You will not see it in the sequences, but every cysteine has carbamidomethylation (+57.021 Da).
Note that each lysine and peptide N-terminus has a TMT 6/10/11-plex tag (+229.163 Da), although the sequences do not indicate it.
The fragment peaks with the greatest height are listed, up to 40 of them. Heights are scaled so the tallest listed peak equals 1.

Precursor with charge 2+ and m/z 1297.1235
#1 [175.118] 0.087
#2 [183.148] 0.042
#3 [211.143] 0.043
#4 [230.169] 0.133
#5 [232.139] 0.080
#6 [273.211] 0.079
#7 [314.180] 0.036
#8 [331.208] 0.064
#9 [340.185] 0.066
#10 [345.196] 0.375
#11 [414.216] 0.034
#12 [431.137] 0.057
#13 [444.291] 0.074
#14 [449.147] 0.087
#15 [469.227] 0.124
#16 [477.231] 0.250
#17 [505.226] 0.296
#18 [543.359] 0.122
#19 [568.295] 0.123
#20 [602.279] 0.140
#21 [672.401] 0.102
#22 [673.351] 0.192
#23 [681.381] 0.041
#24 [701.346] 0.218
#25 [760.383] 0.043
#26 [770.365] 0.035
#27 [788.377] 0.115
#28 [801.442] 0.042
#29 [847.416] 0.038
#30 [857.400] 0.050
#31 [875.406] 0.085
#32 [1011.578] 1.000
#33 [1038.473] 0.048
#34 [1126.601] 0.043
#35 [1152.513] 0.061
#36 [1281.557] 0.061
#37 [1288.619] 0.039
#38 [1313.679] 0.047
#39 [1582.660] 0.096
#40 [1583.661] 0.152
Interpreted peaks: 175.12 [y1], 232.14 [y2], 331.21 [y3], 444.29 [y4], 543.36 [y5], 672.40 [y6], 801.44 [y7], 1011.58 [y9], 1126.60 [y10], 345.20 [b1], 505.23 [b2], 602.28 [b3], 701.35 [b4], 788.38 [b5], 875.41 [b6], 1038.47 [b7], 1152.51 [b8], 1281.56 [b9], 1582.66 [b11], 314.18 [y3-NH3], 770.37 [b5-H2O], 857.40 [b6-H2O], 477.23 [a2], 673.35 [a4], 760.38 [a5], 847.42 [a6], 183.15 [int. PL-CO], 211.14 [int. PL], 340.19 [int. PLE], 469.23 [int. PLEE], 568.30 [int. PLEEV], 681.38 [int. PLEEVI], 230.17 [tag ion], 1583.66 [b11 isotope]
Sequence: DCPVSSYNEWDPLEEVIVGR
Match confidence: very strong
Alternatives: none close
Molecular formula: C111[13C]4H174N27[15N]O38S | Precursor error: -1.7 ppm | Intensity explained: 93% | Bonds covered: 18 of 19 | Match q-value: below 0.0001 | From protein: Glycine amidinotransferase (GATM, A0ABI8A4C5)

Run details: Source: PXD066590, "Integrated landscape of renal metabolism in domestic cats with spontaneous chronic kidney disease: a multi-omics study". Source species: Felis catus. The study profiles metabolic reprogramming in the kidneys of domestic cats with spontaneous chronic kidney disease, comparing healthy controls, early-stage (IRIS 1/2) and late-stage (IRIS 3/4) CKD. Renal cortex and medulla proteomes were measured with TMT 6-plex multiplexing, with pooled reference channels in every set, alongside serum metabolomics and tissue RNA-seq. Experimental condition: material: kidney cortex. The peptides result from digestion with trypsin. The experiment used Orbitrap Fusion Lumos as its mass spectrometer.